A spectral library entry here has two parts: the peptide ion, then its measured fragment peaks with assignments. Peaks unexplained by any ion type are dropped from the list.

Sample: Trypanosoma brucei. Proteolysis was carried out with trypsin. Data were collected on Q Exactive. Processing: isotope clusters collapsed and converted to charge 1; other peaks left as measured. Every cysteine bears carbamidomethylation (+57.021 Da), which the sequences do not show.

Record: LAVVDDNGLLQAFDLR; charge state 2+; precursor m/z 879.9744
101.072 → 16 [imm. Q]
120.081 → 35 [imm. F]
157.133 → 13 [a2]
175.119 → 56 [y1]
185.128 → 99 [b2]
201.124 → 20 [internal DL-CO]
229.117 → 8 [internal DL]
242.149 → 14 [internal LQ]
284.197 → 77 [b3]
288.203 → 100 [y2]
621.332 → 13 [y5]
749.393 → 19 [y6]
862.480 → 25 [y7]
1032.574 → 15 [y9]
1146.614 → 21 [y10]
1261.641 → 40 [y11]
1376.672 → 69 [y12]
1475.737 → 11 [y13]
Estimated confidence: confident

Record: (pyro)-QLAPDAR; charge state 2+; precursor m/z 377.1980
112.087 → 5 [imm. R-NH3]
158.093 → 11 [y1-NH3]
175.119 → 37 [y1]
197.129 → 23 [a2]
225.124 → 7 [b2]
229.622 → 100 [y4(2+)]
246.156 → 91 [y2]
268.166 → 3 [a3]
361.183 → 45 [y3]
458.237 → 63 [y4]
529.274 → 20 [y5]
Estimated confidence: confident

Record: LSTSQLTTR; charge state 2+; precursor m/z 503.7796
101.072 → 15 [imm. Q]
158.093 → 17 [y1-NH3]
173.129 → 41 [a2]
175.119 → 76 [y1]
183.113 → 9 [b2-H2O]
201.124 → 30 [b2]
276.167 → 9 [y2]
284.160 → 13 [b3-H2O]
377.215 → 36 [y3]
490.300 → 54 [y4]
618.358 → 42 [y5]
705.389 → 78 [y6]
788.429 → 25 [y7-H2O]
806.437 → 100 [y7]
893.468 → 92 [y8]
Estimated confidence: confident